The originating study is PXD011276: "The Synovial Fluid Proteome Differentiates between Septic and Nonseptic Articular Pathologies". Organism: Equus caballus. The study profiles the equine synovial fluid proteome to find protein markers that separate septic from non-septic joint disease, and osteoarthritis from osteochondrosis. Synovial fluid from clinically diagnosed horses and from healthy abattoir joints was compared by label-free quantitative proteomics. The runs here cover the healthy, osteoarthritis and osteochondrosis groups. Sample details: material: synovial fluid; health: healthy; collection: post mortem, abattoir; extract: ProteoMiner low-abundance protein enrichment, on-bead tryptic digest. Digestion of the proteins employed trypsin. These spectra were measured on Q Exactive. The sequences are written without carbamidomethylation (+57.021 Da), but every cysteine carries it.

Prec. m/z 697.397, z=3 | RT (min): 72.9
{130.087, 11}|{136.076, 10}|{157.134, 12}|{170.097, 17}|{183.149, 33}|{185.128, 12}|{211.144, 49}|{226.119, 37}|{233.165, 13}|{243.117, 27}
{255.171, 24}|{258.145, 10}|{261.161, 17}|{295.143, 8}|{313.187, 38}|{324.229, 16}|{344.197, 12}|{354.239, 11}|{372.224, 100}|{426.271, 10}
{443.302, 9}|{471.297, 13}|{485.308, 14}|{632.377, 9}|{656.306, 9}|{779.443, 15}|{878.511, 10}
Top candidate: IAQLPLTGSMSIVFFLPQK (0.90)
Modifications: none | Calculated monoisotopic mass: 2089.1646 Da | Backbone bonds with an ion: 8 of 18 | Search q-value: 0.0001 | Residues the ladder does not order: I1-A2, P5-I12, P17-K19
Annotation:
- y1-NH3, 130.087
- a2, 157.134
- internal LP-CO, 183.149
- b2, 185.128
- internal LP, 211.144
- internal PQ, 226.119
- internal FL-CO, 233.165
- y2-NH3, 258.145
- internal FL, 261.161
- internal FF, 295.143
- b3, 313.187
- internal LPL, 324.229
- y3, 372.224
- b4, 426.271
- y4, 485.308
- y5, 632.377
- y6, 779.443
- y7, 878.511